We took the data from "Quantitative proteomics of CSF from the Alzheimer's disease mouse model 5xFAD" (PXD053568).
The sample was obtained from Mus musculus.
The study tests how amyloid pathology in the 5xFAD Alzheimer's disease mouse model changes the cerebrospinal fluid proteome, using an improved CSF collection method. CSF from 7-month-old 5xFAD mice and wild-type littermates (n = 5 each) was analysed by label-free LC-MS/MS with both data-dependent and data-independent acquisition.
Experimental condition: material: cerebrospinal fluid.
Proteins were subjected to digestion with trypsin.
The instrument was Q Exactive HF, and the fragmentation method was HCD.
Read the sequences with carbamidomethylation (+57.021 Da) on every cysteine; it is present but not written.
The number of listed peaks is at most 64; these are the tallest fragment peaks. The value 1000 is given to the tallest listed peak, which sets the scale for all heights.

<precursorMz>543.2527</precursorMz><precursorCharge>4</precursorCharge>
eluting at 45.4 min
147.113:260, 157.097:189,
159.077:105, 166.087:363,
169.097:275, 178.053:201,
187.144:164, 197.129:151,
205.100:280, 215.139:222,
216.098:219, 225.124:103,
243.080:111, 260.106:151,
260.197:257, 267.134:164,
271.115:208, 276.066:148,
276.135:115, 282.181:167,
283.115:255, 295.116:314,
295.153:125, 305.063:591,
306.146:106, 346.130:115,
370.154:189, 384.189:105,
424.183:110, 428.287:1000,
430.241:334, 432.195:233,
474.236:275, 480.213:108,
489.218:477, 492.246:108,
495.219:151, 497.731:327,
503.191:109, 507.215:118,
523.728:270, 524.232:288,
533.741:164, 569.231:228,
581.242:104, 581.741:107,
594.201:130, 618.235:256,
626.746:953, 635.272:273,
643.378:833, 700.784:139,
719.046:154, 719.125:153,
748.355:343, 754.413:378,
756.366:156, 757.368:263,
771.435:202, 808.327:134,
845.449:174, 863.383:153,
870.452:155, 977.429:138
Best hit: TMHHQLDNCDFQTNPALK 99%
Monoisotopic mass: 2168.9732 Da
Matched intensity: 50%
Bond coverage: 13 of 17
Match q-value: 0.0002
From protein: Cystatin-F (Cst7, O89098)
Species: Mus musculus
Assignments: 147.113 = y1, 169.097 = internal PA, 205.100 = a2, 216.098 = internal TN, 260.197 = y2, 276.066 = internal CD, 276.135 = internal FQ, 282.181 = internal PAL, 370.154 = b3, 384.189 = internal TNPA, 428.287 = y4, 432.195 = b7++, 480.213 = b8-H2O++, 489.218 = b8++, 503.191 = internal LDNC, 507.215 = b4, 569.231 = b9++, 626.746 = b10++, 635.272 = b5, 643.378 = y6, 748.355 = b6, 754.413 = y7-NH3, 771.435 = y7, 863.383 = b7, 977.429 = b8